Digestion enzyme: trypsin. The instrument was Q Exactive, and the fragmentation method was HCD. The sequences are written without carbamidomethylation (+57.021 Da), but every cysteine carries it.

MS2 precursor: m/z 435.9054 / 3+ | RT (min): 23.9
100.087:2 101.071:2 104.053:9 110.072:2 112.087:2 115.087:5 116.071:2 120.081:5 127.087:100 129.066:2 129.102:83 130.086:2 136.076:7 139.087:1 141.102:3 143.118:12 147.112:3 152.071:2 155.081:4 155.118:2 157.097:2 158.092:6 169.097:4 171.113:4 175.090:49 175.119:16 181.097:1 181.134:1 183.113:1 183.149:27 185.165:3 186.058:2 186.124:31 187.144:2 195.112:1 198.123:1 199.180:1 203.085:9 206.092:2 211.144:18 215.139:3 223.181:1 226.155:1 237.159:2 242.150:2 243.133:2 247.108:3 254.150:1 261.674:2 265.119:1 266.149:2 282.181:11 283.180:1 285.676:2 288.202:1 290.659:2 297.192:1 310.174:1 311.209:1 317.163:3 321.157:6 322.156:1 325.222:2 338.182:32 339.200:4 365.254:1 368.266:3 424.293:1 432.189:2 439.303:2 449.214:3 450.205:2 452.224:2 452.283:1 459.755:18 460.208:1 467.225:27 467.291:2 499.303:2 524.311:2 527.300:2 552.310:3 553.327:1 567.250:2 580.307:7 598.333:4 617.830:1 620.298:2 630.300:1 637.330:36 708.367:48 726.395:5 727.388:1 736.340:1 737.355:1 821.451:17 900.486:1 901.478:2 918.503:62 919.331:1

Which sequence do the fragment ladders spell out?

Precursor neutral mass is 1304.694 Da (m/z 435.9054, charge state 3+).

The y series goes from the C-terminus, and its starting value is water plus a proton (19.018):
y1 175.119: +156.101 = R
y2 338.182: +163.063 = Y
y3 467.225: +129.043 = E
y4 580.307: +113.082 = L/I
y5 637.330: +57.023 = G
y6 708.367: +71.037 = A
y7 821.451: +113.084 = L/I
y8 918.503: +97.052 = P
Final y -> MH+: 387.20 = a stretch of undetermined residues

The b-ion series, read from the N-terminus, with a start of 1.007 (one proton):
b2 203.085: +202.078 = a gap that could be A + M, or D + S, or T + T
b? 598.333: +395.248 = a stretch of undetermined residues
b? 726.395: +128.062 = a gap that could be Q, or A + G

Given the precursor mass, the b ion at 203.085 and the y ion at 918.503 break bonds that are 185.12 apart: a gap that could be G + K

These singly charged ions give only part of the sequence: [202.078][185.12]PLAGLEYR. Leu and Ile weigh the same, so both are written L.

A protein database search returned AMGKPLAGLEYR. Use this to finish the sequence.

AM accounts for the 202.078 gap (calc. 202.078).
GK accounts for the 185.12 gap (calc. 185.116).
The whole peptide comes to 1304.691 Da, against 1304.694 measured.

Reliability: near certain, 99%
Peak identities: y1 (175.119), y2 (338.182), y3 (467.225), y4 (580.307), y4^2 (290.659), y5 (637.330), y6 (708.367), y7 (821.451), y8 (918.503), y8^2 (459.755), y10^2 (552.310), y11^2 (617.830), b2 (203.085), b5^2 (243.133), b6 (598.333), b8 (726.395), y1-NH3 (158.092), y2-NH3 (321.157), y3-H2O (449.214), y5-NH3 (620.298), y8-H2O (900.486), y8-NH3 (901.478), a2 (175.090), internal AG-CO (101.071), internal AG (129.066), internal GL-CO (143.118), internal GL (171.113), internal PL-CO (183.149), internal GK (186.124), internal PL (211.144), internal KP (226.155), internal LAG (242.150), internal PLA (282.181), internal MGK (317.163), internal PLAG (339.200), internal PLAGL (452.283), imm. M (104.053), imm. R-NH3 (112.087), imm. Y (136.076)